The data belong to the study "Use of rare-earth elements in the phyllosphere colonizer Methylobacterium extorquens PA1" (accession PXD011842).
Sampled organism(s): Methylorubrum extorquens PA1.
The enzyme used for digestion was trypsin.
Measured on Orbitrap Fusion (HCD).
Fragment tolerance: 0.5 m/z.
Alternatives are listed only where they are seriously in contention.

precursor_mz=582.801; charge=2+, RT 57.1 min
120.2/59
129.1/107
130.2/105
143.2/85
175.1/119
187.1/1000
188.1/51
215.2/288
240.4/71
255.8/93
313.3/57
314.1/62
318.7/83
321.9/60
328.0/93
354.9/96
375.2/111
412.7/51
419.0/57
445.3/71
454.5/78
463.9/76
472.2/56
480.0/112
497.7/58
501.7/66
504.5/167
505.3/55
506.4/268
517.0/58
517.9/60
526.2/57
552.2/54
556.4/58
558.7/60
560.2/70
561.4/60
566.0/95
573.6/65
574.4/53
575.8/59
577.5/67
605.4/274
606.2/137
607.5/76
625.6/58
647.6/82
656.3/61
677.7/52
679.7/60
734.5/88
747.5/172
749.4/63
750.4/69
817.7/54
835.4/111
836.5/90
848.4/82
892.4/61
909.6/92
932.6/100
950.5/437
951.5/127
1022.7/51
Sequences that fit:
#1 TLDTEVMSLR (prob. 0.99)
Modified residues: none; Intensity explained: 44%; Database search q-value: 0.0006; Protein: Crp/Fnr family transcriptional regulator (BK022_05100, A0A1S1P8M8); Location: 2-11
Identified fragments: 187.1 [a2], 950.5 [y8], 215.2 [b2], 605.4 [y5], 506.4 [y4], 606.2 [y5 isotope], 951.5 [y8 isotope], 175.1 [y1], 835.4 [y7], 375.2 [y3], 734.5 [y6], 560.2 [b5]